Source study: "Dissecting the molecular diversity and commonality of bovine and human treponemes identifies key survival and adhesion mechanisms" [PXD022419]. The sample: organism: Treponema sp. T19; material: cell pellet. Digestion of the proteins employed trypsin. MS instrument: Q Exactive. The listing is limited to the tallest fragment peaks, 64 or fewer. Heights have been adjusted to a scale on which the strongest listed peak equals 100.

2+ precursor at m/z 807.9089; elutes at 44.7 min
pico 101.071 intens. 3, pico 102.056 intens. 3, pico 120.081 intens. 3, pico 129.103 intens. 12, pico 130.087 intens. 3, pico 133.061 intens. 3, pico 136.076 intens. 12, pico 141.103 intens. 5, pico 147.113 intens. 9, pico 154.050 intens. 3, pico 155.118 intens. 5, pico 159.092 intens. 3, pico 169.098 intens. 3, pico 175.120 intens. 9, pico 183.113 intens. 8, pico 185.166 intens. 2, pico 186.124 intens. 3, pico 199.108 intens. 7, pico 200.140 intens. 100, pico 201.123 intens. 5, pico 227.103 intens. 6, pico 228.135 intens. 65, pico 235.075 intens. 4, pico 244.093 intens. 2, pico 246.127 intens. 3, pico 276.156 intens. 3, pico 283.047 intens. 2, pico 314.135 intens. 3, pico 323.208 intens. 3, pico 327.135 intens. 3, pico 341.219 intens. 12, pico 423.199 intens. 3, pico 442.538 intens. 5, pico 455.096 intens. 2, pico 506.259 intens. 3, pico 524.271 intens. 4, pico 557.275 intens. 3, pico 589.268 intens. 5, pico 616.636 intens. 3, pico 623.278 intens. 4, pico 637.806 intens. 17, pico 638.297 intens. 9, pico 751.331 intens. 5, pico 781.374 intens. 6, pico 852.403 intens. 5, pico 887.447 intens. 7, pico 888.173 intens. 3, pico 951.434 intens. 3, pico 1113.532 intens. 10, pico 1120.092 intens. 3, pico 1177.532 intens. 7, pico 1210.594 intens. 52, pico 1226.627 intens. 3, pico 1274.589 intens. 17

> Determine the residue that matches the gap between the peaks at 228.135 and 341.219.
Peak-to-peak difference 113.084; matches leucine or isoleucine (L/I), residue mass 113.084.

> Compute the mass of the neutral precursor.
Using (m/z − 1.00728) × 2, the mass is 1613.803 Da.

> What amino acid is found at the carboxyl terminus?
K (lysine).

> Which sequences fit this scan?
  NIIPPESIQEAM(ox)EK (secure, 99%)

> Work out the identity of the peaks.
y1 (147.11); y2 (276.16); y5 (623.28); y6 (751.33); y8 (951.43); y10 (1177.53); y10^2 (589.27); y11 (1274.59); y11^2 (637.81); b2 (228.14); b3 (341.22); y1-H2O (129.10); y1-NH3 (130.09); y8-CH4SO (887.45); y10-CH4SO^2 (557.28); y11-CH4SO (1210.59); b3-H2O (323.21); a2 (200.14); int SI-H2O (183.11); int PE-CO (199.11); int SI (201.12); int PE (227.10); int PES (314.14); int PPESI (524.27); imm. Q (101.07); imm. E (102.06)

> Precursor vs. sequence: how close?
The expected m/z is 807.9058, making the error +3.8 ppm.

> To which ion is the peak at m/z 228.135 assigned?
m/z 228.135 is labelled b2, which refers to the first 2 residues (NI), charge 1+.